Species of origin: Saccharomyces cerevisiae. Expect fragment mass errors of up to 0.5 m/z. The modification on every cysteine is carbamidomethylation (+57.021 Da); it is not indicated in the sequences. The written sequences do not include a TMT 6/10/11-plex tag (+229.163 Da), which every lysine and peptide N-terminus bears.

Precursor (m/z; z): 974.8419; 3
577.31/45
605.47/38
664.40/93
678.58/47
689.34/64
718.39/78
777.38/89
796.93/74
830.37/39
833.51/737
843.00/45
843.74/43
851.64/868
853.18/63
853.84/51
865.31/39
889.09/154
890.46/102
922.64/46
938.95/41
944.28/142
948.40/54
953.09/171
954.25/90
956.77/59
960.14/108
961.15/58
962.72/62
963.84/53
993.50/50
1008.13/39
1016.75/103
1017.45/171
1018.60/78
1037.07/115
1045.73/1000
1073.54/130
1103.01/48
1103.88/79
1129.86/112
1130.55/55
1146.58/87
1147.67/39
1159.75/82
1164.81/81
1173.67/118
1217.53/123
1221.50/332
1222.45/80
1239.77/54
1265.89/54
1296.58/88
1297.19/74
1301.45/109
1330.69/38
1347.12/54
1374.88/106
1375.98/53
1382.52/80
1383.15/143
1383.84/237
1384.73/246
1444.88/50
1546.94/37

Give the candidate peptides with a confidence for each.
1) TNCLDCLDRTNLAQQIISLAAFR	99%

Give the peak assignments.
664.40 [y6]; 777.38 [y7]; 890.46 [y8]; 1146.58 [y10]; 1217.53 [y11]; 1330.69 [y12]; 1444.88 [y13]; 851.64 [y15++]; 1045.73 [y18++]; 1103.01 [y19++]; 1159.75 [y20++]; 1239.77 [y21++]; 1296.58 [y22++]; 718.39 [b4]; 833.51 [b5]; 993.50 [b6]; 1221.50 [b8]; 689.34 [b9++]; 796.93 [b11++]; 889.09 [b13++]; 953.09 [b14++]; 1017.45 [b15++]; 1073.54 [b16++]; 1129.86 [b17++]; 1173.67 [b18++]; 1265.89 [b20++]; 1301.45 [b21++]; 1374.88 [b22++]; 1164.81 [b18-H2O++]; 1147.67 [y10 isotope]; 1222.45 [b8 isotope]

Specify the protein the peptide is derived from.
Polyphosphatidylinositol phosphatase INP53 (INP53, Q12271), residues 419 to 441.